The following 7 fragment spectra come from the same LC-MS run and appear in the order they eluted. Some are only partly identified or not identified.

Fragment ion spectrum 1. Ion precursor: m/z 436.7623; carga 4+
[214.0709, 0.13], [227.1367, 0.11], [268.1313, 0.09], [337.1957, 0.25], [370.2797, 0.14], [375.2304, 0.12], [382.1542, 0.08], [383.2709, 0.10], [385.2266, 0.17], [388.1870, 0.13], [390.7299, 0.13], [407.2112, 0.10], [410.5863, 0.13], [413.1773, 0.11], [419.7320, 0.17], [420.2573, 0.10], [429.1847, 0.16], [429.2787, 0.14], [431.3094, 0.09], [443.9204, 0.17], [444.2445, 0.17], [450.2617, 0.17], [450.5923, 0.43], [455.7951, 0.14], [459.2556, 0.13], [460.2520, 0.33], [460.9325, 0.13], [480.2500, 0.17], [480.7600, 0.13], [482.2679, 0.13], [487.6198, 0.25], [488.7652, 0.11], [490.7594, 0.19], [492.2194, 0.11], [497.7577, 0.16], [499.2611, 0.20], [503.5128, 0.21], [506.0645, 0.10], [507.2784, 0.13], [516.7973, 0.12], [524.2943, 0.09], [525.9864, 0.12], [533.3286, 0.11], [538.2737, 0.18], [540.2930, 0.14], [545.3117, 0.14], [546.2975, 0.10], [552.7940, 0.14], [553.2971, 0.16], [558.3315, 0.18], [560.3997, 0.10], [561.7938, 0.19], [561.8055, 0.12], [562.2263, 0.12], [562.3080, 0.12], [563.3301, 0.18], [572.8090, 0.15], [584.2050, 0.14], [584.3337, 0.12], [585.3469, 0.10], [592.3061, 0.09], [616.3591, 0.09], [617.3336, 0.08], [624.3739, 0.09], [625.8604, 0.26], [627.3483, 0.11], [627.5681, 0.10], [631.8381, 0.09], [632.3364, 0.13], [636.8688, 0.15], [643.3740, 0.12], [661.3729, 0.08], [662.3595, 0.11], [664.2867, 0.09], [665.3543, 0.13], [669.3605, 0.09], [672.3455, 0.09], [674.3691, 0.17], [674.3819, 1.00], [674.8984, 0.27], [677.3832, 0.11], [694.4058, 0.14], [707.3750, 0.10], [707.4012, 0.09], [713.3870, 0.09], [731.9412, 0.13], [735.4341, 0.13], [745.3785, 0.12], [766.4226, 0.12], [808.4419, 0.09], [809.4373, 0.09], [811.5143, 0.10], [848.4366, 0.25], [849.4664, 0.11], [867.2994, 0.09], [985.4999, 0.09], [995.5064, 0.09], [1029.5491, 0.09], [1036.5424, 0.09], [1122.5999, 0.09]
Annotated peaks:
677.38 → y6
497.76 → y9++ +TES
1122.60 → y10 +K
561.81 → y10++
625.86 → y11++ +K
674.38 → y12++ +P
487.62 → y13+++ +L
558.33 → y15+++ +VL
735.43 → b13++
552.79 → y10-H2O++
553.30 → y10-NH3++
617.33 → y11-NH3++
562.31 → y10++ iso1
Suggested sequence: AVLLPKKTESHHKAKG (confidence 0.99)
Modifications: none
Precursor mass error: +2.6 ppm
Explained intensity: 20%
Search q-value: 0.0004
Order not fixed by the main ion series: V2-L3, T8-S10, H11-K13, A14-G16

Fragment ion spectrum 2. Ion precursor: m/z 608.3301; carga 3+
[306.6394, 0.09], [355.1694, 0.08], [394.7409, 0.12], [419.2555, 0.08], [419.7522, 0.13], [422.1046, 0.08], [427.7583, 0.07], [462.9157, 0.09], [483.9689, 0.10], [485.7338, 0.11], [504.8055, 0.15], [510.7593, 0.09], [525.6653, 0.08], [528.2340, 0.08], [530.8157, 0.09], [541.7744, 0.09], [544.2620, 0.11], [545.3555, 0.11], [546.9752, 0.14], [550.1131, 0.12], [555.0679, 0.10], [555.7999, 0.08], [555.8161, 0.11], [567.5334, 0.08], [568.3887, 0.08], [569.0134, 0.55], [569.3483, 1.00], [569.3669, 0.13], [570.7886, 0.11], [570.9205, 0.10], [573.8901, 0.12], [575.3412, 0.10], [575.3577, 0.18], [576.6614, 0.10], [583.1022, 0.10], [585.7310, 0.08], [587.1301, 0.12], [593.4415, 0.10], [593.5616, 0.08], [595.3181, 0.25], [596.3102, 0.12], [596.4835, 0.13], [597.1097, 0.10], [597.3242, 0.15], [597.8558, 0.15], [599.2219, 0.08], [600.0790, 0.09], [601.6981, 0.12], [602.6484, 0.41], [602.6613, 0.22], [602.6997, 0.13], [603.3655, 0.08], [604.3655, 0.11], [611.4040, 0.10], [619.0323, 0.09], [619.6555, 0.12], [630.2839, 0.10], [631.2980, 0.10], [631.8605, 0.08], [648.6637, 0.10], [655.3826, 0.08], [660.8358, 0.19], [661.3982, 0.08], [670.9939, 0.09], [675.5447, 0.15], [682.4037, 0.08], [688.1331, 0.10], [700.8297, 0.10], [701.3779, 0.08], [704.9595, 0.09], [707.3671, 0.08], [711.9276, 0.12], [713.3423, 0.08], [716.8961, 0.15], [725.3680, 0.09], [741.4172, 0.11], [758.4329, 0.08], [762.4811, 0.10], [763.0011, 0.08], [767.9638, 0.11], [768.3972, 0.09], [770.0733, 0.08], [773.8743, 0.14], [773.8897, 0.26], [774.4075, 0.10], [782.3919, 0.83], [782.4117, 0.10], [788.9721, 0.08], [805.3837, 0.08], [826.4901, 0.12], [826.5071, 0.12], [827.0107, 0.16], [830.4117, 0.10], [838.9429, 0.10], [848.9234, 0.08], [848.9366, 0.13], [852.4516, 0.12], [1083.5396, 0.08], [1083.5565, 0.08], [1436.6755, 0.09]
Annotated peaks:
604.37 → y5
741.42 → y6 +H
427.76 → y7++ +L
630.28 → b6
541.77 → b10++
660.84 → b12++ +HT
782.39 → b14++ +KD
838.94 → b15++ +I
631.86 → y11-H2O++
306.64 → b6-H2O++
355.17 → b7-H2O++
773.87 → b14-NH3++
830.41 → b15-NH3++
602.65 → precursor-NH3+++
Suggested sequence: KGDNQSPIELHTKDIK (confidence 0.90)
Modifications: none
Precursor mass error: +5.5 ppm
Explained intensity: 19%
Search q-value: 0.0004
Order not fixed by the main ion series: K1-S6, P7-E9, K13-D14

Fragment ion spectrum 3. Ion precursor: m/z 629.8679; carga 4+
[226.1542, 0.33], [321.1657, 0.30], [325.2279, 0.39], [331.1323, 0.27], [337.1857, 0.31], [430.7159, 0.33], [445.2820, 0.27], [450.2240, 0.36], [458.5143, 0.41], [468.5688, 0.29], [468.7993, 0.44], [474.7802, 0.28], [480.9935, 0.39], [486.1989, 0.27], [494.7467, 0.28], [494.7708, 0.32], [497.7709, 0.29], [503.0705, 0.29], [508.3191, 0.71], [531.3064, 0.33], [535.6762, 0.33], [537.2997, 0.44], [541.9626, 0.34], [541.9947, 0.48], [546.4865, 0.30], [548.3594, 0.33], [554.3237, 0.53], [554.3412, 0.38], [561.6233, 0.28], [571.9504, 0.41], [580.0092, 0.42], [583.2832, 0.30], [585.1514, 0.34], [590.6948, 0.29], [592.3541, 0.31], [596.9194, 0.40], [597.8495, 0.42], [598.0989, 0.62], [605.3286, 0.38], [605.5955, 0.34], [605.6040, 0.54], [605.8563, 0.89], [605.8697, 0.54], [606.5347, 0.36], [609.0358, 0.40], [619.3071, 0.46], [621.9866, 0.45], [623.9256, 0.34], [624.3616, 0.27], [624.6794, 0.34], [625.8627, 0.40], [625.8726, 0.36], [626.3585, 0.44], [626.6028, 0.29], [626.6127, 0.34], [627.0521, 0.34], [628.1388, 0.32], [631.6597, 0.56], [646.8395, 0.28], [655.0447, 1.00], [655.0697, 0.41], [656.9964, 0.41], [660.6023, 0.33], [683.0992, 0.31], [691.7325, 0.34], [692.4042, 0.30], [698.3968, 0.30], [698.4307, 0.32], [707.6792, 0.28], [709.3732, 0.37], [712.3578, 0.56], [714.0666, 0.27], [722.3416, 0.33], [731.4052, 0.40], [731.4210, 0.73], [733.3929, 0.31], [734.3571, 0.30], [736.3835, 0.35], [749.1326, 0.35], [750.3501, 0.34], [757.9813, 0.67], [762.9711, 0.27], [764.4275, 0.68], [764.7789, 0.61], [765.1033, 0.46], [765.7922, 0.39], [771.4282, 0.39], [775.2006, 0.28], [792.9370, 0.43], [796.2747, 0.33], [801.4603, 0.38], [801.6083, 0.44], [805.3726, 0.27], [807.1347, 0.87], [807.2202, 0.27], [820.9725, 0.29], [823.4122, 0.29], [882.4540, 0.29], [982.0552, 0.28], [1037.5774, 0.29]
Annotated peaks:
508.32 → y14+++
982.06 → y18++
655.04 → y18+++
731.42 → y20+++ +TQ
764.43 → y21+++ +V
807.13 → y22+++ +K
605.60 → y22++++
226.15 → b2 +PK
325.23 → b3 +V
554.32 → b5 +TQ
497.77 → b9++
1037.58 → y19-NH3++
537.30 → b5-NH3
605.86 → y22++++ iso1
Suggested sequence: PKVTQPEVDTPLGRVRGRQVGVK (confidence 0.60)

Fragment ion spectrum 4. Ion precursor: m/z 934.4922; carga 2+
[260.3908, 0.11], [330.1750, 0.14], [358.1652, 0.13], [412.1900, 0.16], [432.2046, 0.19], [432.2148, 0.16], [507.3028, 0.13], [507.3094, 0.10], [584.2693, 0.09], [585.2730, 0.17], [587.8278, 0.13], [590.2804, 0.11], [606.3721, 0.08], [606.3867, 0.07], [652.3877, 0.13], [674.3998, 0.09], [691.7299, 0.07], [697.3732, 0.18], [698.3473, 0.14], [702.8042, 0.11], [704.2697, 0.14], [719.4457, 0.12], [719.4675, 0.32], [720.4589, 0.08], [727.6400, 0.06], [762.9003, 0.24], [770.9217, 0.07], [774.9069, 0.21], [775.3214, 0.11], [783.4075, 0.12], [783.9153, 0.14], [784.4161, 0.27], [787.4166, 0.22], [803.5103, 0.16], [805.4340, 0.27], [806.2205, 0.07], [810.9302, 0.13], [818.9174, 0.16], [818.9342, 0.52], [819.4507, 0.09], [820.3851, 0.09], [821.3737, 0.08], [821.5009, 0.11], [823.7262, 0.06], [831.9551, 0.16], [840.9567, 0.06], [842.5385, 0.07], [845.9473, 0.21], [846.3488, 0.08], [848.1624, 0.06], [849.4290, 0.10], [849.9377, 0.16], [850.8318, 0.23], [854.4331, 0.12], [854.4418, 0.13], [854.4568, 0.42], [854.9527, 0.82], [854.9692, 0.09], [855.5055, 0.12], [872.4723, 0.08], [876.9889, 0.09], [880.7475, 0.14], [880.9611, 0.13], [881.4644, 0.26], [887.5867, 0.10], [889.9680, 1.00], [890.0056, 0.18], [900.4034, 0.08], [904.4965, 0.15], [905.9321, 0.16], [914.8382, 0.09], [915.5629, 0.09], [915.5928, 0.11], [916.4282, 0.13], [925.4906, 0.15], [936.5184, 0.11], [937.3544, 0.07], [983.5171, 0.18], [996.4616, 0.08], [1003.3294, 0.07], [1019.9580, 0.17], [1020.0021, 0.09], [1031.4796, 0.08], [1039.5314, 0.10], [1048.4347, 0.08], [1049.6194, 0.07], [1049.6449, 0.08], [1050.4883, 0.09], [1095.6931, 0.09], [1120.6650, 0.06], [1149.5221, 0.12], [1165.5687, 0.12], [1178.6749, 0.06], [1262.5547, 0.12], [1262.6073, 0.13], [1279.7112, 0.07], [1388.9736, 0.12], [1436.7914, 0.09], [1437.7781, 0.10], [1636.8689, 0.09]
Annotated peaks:
432.20 → y5
590.28 → y7 +GT
1149.52 → y12
1262.61 → y13 +L
849.43 → y17++
507.30 → b5
606.37 → b6 +V
719.45 → b7 +L
1436.79 → b14
783.41 → b15++ +E
1636.87 → b16 +A
818.93 → b16++
854.44 → b17++ +A
889.97 → b18++ +A
915.56 → b9-H2O
774.91 → b15-NH3++
845.95 → b17-NH3++
880.96 → b18-H2O++
881.46 → b18-NH3++
925.49 → precursor-H2O++
783.92 → b15++ iso1
849.94 → y17++ iso1
Suggested sequence: AVHKAVLTIDETGTEAAAA (confidence 0.99)
Modifications: none
Precursor mass error: +0.6 ppm
Explained intensity: 29%
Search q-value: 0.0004
Order not fixed by the main ion series: A1-V2, H3-A5, T8-T12, G13-T14

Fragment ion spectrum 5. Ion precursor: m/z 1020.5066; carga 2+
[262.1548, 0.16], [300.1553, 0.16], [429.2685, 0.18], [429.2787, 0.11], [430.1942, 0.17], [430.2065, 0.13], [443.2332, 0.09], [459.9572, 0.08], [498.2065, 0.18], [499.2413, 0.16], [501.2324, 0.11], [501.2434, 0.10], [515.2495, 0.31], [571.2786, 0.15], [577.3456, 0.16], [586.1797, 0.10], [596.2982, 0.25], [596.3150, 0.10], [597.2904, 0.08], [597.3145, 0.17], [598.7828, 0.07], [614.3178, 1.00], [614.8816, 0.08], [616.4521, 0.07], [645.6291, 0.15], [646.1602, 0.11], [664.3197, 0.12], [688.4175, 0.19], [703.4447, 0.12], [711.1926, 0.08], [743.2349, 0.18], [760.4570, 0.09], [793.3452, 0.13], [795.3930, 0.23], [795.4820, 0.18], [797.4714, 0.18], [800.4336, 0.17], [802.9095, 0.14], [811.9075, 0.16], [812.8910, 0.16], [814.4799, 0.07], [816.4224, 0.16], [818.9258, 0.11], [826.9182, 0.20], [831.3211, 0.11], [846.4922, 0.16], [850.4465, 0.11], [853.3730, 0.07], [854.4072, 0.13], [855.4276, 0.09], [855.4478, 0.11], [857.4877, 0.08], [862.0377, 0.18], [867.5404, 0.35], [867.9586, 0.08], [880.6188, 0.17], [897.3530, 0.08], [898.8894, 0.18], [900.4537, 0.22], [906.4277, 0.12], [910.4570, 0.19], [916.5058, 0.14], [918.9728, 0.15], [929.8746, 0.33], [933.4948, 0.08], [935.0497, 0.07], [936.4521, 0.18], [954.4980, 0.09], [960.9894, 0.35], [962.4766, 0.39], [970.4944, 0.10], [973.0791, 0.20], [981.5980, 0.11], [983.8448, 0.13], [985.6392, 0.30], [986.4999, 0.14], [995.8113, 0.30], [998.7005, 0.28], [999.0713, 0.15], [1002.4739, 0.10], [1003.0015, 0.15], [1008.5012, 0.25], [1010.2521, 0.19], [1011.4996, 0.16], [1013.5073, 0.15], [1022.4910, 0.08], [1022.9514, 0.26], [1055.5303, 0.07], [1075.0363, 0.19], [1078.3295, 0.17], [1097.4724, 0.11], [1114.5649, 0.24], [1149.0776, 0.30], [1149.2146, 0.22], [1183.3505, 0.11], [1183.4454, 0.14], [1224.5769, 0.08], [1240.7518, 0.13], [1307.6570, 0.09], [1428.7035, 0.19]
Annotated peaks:
429.27 → y4
800.43 → y7 +SHF
986.50 → y9 +EG
1114.56 → y10 +Q
300.16 → b3 +ALD
515.25 → b5 +TN
614.32 → b6 +V
960.99 → b18++
811.91 → y15-NH3++
596.30 → b6-H2O
597.29 → b6-NH3
1011.50 → precursor-H2O++
Suggested sequence: ALDTNVPSQQEGSHFPVLT (confidence 0.90)
Modifications: none
Precursor mass error: +1.3 ppm
Explained intensity: 19%
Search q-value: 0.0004
Order not fixed by the main ion series: A1-D3, T4-N5, P7-Q9, E11-G12, S13-F15, P16-L18

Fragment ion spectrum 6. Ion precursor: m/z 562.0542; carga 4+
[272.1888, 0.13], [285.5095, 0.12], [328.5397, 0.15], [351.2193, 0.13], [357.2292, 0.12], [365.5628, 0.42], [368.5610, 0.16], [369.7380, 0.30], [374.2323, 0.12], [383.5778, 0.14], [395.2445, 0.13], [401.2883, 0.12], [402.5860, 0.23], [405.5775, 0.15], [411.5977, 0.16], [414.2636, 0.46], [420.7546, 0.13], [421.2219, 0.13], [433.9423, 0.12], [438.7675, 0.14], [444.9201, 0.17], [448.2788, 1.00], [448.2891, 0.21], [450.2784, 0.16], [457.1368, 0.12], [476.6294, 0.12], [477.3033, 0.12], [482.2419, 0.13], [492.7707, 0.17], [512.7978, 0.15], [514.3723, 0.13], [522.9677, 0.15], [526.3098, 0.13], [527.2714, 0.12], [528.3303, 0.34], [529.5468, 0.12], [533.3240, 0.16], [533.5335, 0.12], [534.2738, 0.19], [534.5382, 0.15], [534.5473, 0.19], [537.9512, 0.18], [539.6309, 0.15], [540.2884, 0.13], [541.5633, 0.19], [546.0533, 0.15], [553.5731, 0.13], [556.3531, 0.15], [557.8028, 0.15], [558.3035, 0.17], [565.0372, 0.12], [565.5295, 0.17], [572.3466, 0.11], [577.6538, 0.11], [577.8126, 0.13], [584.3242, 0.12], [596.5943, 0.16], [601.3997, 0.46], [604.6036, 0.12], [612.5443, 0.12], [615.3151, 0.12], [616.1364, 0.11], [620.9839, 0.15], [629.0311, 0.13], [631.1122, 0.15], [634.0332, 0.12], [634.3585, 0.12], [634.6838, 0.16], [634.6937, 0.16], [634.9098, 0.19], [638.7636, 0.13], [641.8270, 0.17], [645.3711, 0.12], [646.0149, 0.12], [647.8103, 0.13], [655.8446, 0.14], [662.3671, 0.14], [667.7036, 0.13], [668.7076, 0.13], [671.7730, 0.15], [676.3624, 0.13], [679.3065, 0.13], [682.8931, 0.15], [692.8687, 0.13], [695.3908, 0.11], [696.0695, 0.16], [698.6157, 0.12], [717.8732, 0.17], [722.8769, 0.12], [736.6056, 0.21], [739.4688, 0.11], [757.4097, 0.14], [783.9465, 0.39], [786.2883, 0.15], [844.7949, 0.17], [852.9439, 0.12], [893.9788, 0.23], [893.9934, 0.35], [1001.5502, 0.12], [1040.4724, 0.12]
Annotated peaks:
401.29 → y3 +RLL
514.37 → y4 +I
601.40 → y5 +S
369.74 → y6++ +H
783.95 → y13++
522.97 → y13+++
893.99 → y15++ +GY
634.03 → y16+++ +L
667.70 → y17+++ +T
679.31 → b6
615.32 → b6-CH4SO
546.05 → precursor-CH4SO++++
557.80 → precursor-NH3++++
Suggested sequence: PM(+15.99)TLGYWNTRGLTHSIRLL (confidence 0.90)
Modifications: oxidation on M2
Precursor mass error: +1.8 ppm
Explained intensity: 16%
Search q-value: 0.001
Order not fixed by the main ion series: P1-M2, G5-Y6, W7-T13, R17-L19

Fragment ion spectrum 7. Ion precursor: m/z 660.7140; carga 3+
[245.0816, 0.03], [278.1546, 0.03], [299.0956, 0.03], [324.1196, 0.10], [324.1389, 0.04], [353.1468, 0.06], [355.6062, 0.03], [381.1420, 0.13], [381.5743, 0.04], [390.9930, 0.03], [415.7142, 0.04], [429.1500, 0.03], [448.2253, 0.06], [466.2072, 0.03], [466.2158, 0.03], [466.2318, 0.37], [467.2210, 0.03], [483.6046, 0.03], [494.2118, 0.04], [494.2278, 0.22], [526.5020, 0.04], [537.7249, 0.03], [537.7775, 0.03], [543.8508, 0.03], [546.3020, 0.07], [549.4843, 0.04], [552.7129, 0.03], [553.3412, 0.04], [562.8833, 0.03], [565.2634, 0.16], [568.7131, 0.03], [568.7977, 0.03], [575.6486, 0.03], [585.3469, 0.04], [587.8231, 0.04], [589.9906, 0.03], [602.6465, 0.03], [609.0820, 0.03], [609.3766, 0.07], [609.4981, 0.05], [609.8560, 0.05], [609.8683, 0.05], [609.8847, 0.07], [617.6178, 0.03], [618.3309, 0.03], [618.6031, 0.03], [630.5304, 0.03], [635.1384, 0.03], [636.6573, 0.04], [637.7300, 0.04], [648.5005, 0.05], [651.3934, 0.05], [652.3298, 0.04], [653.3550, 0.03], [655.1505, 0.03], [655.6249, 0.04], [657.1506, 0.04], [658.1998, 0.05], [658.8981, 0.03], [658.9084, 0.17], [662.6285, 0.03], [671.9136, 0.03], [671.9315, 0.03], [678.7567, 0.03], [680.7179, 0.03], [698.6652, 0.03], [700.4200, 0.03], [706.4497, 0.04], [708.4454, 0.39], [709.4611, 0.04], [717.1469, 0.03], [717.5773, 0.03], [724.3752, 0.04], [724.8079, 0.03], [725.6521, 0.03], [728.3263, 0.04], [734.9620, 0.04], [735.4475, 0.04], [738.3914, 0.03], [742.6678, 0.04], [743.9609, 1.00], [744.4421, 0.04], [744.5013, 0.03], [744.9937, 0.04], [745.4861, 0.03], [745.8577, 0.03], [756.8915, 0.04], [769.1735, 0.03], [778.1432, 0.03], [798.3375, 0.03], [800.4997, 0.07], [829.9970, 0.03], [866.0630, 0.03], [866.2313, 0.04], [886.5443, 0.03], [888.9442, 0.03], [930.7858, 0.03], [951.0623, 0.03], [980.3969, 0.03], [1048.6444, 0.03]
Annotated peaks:
546.30 → y5
609.38 → y11++
658.91 → y12++ +V
708.45 → y13++ +V
743.96 → y14++ +A
800.50 → y15++ +I
324.12 → b3 +(-17.03)-QPD
381.14 → b4 +G
494.23 → b5 +I
565.26 → b6 +A
734.96 → y14-H2O++
735.45 → y14-NH3++
353.15 → a4
466.23 → a5
Suggested sequence: (-17.03)-QPDGIAVVGIFLKIGREKG (confidence 0.90)
Modifications: cyclisation to pyroglutamate on the N-terminus
Precursor mass error: -0.1 ppm
Explained intensity: 49%
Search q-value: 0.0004
Order not fixed by the main ion series: Q1-D3, G9-I14, G15-G19

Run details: The sample was taken from Mus musculus. The study builds a DIA-MS peptidomics workflow for mouse plasma, using organ-derived peptides to make empirical spectral libraries. Peptide extracts from plasma and eleven organs were acquired by DDA and DIA, used to build libraries, and then applied to plasma DIA data. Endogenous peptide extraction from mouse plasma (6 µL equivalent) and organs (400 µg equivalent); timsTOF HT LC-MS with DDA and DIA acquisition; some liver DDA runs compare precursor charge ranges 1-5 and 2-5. The sample: material: liver; extract: endogenous peptide extract. No protease step here; the peptides were measured undigested. Instrument used: timsTOF HT.